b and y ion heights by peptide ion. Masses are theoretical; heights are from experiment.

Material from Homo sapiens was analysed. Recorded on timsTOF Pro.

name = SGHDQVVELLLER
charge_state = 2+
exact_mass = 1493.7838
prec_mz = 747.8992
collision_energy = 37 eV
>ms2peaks
282.120(57.9) (b3+),
397.147(69.2) (b4+),
417.246(47.6) (y3+),
525.205(25.4) (b5+),
530.330(21.1) (y4+),
624.274(51.9) (b6+),
643.414(83.8) (y5+),
723.342(36.2) (b7+),
772.456(38.9) (y6+),
852.385(16.2) (b8+),
871.525(100.0) (y7+),
965.469(45.9) (b9+),
970.593(51.4) (y8+),
1078.553(31.9) (b10+),
1098.652(26.0) (y9+),
1213.679(35.7) (y10+)
$$$$

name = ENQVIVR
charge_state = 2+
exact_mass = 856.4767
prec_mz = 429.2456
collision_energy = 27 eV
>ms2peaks
244.093(38.4) (b2+),
387.271(65.7) (y3+),
486.340(100.0) (y4+),
614.398(72.3) (y5+),
728.441(43.4) (y6+)
$$$$

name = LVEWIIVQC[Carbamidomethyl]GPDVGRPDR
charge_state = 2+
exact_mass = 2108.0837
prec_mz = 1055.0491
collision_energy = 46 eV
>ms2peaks
342.202(30.3) (b3+),
387.199(39.4) (y3+),
528.282(48.4) (b4+),
543.300(22.4) (y4+),
600.321(3.6) (y5+),
641.366(30.7) (b5+),
699.390(100.0) (y6+),
754.450(58.5) (b6+),
853.518(57.4) (b7+),
911.469(39.4) (y8+),
968.491(24.5) (y9+),
981.577(39.4) (b8+),
1128.521(17.0) (y10+),
1141.607(30.7) (b9+),
1256.580(20.6) (y11+),
1355.648(26.7) (y12+),
1410.709(49.5) (b12+),
1509.777(28.1) (b13+)
$$$$

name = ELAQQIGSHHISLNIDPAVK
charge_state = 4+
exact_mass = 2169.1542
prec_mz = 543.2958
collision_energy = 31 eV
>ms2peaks
243.134(77.4) (b2+),
314.171(51.1) (b3+),
317.218(33.6) (y3+),
414.271(62.1) (y4+),
529.298(100.0) (y5+),
551.275(72.3) (b10++),
570.288(58.4) (b5+),
642.382(15.3) (y6+),
683.372(47.4) (b6+),
740.394(39.4) (b7+),
744.402(31.4) (y14++),
756.425(38.7) (y7+),
929.003(86.9) (y17++),
956.541(66.4) (y9+),
1101.544(40.1) (b10+)
$$$$

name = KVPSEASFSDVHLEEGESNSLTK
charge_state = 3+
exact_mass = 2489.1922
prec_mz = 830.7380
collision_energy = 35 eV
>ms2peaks
642.815(78.9) (b12++),
699.357(55.1) (b13++),
721.860(65.3) (y13++),
763.878(6.1) (b14++),
828.399(100.0) (b15++),
835.416(53.1) (y8+),
939.939(62.6) (y17++),
964.458(89.1) (y9+),
1039.979(20.4) (y19++),
1048.495(52.4) (b10+),
1065.485(29.2) (b20++),
1093.501(30.6) (y10+),
1132.022(87.1) (y21++),
1147.563(33.3) (b11+),
1206.585(15.6) (y11+),
1343.644(42.2) (y12+),
1655.791(38.8) (b15+)
$$$$

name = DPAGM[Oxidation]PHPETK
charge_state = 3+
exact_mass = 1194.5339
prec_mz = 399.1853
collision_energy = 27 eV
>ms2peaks
248.160(100.0) (y2+),
377.203(55.6) (y3+),
474.256(56.5) (y4+),
611.315(12.0) (y5+),
708.367(80.6) (y6+),
819.345(55.6) (b8+),
912.424(26.9) (y8+)
$$$$

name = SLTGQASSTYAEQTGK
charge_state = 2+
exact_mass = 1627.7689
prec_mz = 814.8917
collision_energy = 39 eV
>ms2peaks
302.171(56.7) (b3+),
305.182(73.0) (y3+),
433.241(67.4) (y4+),
487.251(55.3) (b5+),
558.288(66.0) (b6+),
562.283(48.2) (y5+),
633.320(100.0) (y6+),
645.320(46.8) (b7+),
732.352(48.2) (b8+),
796.384(80.1) (y7+),
897.431(73.0) (y8+),
984.463(29.8) (y9+),
996.463(37.6) (b10+),
1071.495(56.7) (y10+),
1142.532(21.3) (y11+),
1270.591(45.4) (y12+),
1327.612(24.1) (y13+),
1428.660(21.3) (y14+)
$$$$

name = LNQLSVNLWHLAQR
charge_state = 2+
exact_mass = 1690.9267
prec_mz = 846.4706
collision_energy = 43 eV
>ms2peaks
228.134(100.0) (b2+),
356.193(57.5) (b3+),
374.215(46.0) (y3+),
487.299(69.5) (y4+),
556.309(28.5) (b5+),
624.358(97.0) (y5+),
769.420(33.0) (b7+),
810.437(52.5) (y6+),
882.504(38.0) (b8+),
923.521(42.0) (y7+),
1037.564(15.0) (y8+),
1136.632(67.0) (y9+),
1205.643(12.5) (b10+),
1223.664(55.5) (y10+),
1336.748(75.5) (y11+)
$$$$

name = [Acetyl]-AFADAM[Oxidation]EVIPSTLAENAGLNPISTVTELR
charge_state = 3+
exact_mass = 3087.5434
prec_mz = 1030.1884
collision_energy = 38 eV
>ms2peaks
288.203(58.5) (y2+),
417.246(35.9) (y3+),
518.293(38.7) (y4+),
565.314(55.8) (y10++),
617.362(46.4) (y5+),
621.856(48.6) (y11++),
718.409(61.3) (y6+),
742.907(36.5) (y14++),
805.441(59.7) (y7+),
918.525(11.6) (y8+),
1015.578(100.0) (y9+),
1129.621(33.2) (y10+),
1242.705(29.3) (y11+),
1299.727(38.7) (y12+),
1613.849(6.1) (y15+)
$$$$

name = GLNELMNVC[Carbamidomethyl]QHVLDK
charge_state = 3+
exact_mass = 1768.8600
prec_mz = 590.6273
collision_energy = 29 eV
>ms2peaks
262.140(61.7) (y2+),
375.224(79.7) (y3+),
499.758(66.4) (y8++),
611.351(100.0) (y5+),
622.300(97.7) (y10++),
739.410(43.8) (y6+),
800.385(77.3) (y13++),
871.434(59.4) (b8+),
899.440(71.9) (y7+),
998.509(54.7) (y8+),
1112.552(42.2) (y9+)
$$$$

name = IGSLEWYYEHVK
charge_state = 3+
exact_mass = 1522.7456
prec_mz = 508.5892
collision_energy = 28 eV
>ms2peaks
383.240(100.0) (y3+),
419.708(68.4) (y6++),
500.271(56.2) (b5+),
512.283(33.3) (y4+),
675.346(68.4) (y5+),
677.327(52.6) (y10++),
686.351(39.8) (b6+),
705.838(42.1) (y11++),
838.409(67.2) (y6+),
1024.489(49.7) (y7+),
1153.531(21.1) (y8+)
$$$$

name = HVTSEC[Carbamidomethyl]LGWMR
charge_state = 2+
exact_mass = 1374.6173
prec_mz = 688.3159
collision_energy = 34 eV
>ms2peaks
237.135(67.5) (b2+),
425.214(79.0) (b4+),
822.375(100.0) (y6+),
951.418(57.0) (y7+),
1038.450(86.0) (y8+),
1139.497(69.3) (y9+),
1238.566(7.9) (y10+)
$$$$